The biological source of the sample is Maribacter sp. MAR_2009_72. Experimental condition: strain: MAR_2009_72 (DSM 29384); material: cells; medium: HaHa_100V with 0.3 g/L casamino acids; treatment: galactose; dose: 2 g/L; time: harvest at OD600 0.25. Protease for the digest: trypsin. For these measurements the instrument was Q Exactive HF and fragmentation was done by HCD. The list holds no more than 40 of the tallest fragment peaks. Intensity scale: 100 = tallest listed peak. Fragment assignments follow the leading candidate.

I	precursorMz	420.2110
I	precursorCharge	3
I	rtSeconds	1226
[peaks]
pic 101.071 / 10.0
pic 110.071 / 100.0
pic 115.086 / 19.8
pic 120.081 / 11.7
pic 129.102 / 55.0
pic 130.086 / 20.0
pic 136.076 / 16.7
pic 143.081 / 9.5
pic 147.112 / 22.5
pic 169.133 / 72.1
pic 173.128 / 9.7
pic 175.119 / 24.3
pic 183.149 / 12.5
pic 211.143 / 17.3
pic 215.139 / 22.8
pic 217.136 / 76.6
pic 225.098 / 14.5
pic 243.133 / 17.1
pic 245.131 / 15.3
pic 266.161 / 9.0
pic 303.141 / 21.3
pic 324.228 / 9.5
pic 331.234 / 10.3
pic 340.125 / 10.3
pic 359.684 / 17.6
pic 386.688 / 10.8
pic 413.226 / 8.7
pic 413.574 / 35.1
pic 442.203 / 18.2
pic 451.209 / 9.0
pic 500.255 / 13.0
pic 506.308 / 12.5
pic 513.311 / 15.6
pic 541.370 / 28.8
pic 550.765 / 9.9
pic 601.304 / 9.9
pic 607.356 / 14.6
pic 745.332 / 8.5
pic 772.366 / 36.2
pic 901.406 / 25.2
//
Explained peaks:
mz,ion
175.119,y(1) +R
413.226,y(3) +HT
500.255,y(4) +S
601.304,y(5) +T
772.366,y(7) +GN
386.688,y(7) 2+
901.406,y(8) +E
451.209,y(8) 2+
245.131,b(2) +LM
442.203,y(8)-H2O 2+
217.136,a(2)
110.071,immonium H
ID: LMIEGNTSHTR - 0.99
Formula: C51H87N17O18S | Precursor mass error: -1.9 ppm | Explained intensity: 39% | Cleavages seen: 7 of 10 | Measured neutral mass: 1257.611 Da